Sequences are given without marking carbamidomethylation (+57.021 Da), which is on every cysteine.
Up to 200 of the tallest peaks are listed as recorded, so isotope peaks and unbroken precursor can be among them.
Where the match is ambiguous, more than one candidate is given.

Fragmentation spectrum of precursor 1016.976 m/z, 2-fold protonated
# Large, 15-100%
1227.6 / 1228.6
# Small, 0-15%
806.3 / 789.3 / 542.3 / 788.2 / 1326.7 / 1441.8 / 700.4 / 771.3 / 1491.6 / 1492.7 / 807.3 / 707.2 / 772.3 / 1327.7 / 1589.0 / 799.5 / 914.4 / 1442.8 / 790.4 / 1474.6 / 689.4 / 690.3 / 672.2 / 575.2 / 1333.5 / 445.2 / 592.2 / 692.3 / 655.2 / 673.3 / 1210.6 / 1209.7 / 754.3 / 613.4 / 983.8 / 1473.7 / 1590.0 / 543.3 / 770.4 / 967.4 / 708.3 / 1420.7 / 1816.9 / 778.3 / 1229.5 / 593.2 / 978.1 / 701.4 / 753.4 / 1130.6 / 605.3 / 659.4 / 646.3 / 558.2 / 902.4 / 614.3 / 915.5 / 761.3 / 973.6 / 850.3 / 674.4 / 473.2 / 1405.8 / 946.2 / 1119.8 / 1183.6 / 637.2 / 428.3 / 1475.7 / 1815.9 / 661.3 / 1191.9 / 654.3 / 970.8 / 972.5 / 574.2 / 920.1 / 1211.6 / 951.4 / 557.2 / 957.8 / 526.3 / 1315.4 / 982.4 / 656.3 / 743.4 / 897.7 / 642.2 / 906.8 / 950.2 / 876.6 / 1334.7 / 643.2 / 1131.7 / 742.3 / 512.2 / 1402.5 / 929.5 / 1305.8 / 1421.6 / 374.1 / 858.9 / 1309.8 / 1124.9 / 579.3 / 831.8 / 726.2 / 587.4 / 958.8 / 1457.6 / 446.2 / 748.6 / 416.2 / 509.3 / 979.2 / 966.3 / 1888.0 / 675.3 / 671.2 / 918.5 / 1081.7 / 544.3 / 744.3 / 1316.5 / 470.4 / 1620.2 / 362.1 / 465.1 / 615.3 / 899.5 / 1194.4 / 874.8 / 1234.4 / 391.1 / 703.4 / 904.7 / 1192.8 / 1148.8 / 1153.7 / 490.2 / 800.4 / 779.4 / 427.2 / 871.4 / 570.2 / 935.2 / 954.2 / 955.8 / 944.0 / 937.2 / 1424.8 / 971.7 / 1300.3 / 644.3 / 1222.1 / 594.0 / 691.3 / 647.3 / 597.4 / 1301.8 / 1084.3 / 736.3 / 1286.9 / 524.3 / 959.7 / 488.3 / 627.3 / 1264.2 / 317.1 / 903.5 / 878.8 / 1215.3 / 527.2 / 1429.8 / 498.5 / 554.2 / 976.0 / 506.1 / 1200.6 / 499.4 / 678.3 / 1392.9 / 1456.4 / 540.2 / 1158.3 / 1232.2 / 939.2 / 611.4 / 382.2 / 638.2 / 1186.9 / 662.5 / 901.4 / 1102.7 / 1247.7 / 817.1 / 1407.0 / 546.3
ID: NSDQFDVPESDVSAPNIAK (confidence 0.99)
Modifications: none
Calculated mass: 2031.9385 Da
Share of listed intensity explained: 65%
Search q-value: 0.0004
From protein: DUF31 domain-containing protein (mhp244, Q601F8)
Observed mass: 2031.937 Da
Fragment assignments:
542.3	y5
700.4	y7
799.5	y8
914.4	y9
1227.6	y12
1326.7	y13
1441.8	y14
1589.0	y15
707.2	b6
806.3	b7
1491.6	b14
689.4	b6-H2O
788.2	b7-H2O
789.3	b7-NH3
1474.6	b14-NH3
543.3	y5 isotope
701.4	y7 isotope
708.3	b6 isotope
790.4	b7-NH3 isotope
800.4	y8 isotope
807.3	b7 isotope
915.5	y9 isotope
1228.6	y12 isotope
1327.7	y13 isotope
1442.8	y14 isotope
1475.7	b14-NH3 isotope
1492.7	b14 isotope
1590.0	y15 isotope

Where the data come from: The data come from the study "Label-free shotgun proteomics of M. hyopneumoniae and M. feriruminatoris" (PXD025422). Species listed for the study: Mesomycoplasma hyopneumoniae 232 and Mycoplasma feriruminatoris. Recorded for this sample: strain: 232; material: cells; medium: Hayflick medium without glucose with 0.5% sodium pyruvate; time: 48 h growth. The digest was prepared with trypsin. Fragmentation: CID; instrument: LTQ Orbitrap Velos. Low-resolution MS/MS; allow 0.5 m/z on fragment masses.